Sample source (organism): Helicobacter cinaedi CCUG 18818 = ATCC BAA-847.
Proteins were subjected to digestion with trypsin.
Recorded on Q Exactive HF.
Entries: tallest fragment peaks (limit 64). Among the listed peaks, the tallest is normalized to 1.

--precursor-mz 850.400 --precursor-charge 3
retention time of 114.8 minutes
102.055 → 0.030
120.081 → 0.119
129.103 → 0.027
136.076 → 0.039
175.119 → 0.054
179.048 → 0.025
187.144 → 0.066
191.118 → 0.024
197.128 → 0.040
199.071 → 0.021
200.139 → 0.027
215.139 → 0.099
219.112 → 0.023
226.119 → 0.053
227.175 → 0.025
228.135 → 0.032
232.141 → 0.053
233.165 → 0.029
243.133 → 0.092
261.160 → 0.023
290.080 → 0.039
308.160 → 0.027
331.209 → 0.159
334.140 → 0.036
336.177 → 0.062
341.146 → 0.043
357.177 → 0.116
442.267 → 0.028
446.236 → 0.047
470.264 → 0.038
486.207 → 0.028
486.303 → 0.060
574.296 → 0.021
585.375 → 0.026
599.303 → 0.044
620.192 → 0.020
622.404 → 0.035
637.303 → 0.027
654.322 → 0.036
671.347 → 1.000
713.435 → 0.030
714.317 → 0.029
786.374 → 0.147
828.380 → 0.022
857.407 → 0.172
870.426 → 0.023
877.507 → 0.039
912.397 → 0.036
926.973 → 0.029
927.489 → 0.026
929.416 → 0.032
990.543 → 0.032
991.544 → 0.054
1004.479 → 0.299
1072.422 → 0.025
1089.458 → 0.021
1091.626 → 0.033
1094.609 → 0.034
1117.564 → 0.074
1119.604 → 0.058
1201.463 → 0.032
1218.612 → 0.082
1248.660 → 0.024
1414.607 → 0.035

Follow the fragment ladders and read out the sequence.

The precursor ion at m/z 850.400 carries charge 3+, so its neutral mass is 2548.178 Da.

Starting from water plus a proton (19.018), the y series reads from the C-terminus:
y1 175.119: +156.101 = R
y2 232.141: +57.022 = G
y3 331.209: +99.068 = V
y4 446.236: +115.027 = D
y5 574.296: +128.060 = Q
y6 671.347: +97.051 = P
y7 786.374: +115.027 = D
y8 857.407: +71.033 = A
y9 1004.479: +147.072 = F
y10 1117.564: +113.085 = L/I
y11 1218.612: +101.048 = T
Whole peptide (MH+) minus the last y ion: 1330.57 = an open gap

b ladder, read from the N-terminal end, beginning with a proton (1.007):
b2 243.133: +242.126 = a gap that may be E + L/I, or K + N (this step gives no order)
b3 357.177: +114.044 = N
b4 470.264: +113.087 = L/I
b5 599.303: +129.039 = E
b7 828.380: +229.077 = a gap that may be D + N (this step gives no order)
b8 929.416: +101.036 = T
b9 1089.458: +160.042 = C(+57.02)

From b 1089.458, y 1218.612 and the neutral mass: 242.12 = a gap that may be E + L/I, or K + N (this step gives no order)

These steps get as far as [gap 242.126]NLE[gap 229.077]TC[Carbamidomethyl][gap 242.12]TLFADPQDVGR, leaving the gaps open. I and L are not distinguished.

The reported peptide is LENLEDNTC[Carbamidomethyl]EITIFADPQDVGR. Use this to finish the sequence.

242.126: LE, 242.127 by calculation
229.077: DN, 229.070 by calculation
242.12: EI, 242.127 by calculation
The peptide's calculated mass is 2548.175 Da.

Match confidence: 0.99
Peak labels:
102.055 → Imm-E
120.081 → Imm-F
175.119 → y1
191.118 → internal FA-CO
200.139 → internal NL-CO
215.139 → a2
219.112 → internal FA
226.119 → internal PQ
228.135 → internal NL
232.141 → y2
233.165 → internal IF-CO
243.133 → b2
261.160 → internal IF
290.080 → internal C[Carbamidomethyl]E
331.209 → y3
334.140 → internal FAD
336.177 → y6^2
341.146 → internal DPQ
357.177 → b3
442.267 → a4
446.236 → y4
470.264 → b4
574.296 → y5
599.303 → b5
654.322 → y6-NH3
671.347 → y6
786.374 → y7
828.380 → b7
857.407 → y8
912.397 → b8-NH3
929.416 → b8
1004.479 → y9
1072.422 → b9-NH3
1089.458 → b9
1117.564 → y10
1201.463 → b10-NH3
1218.612 → y11
1414.607 → b12-H2O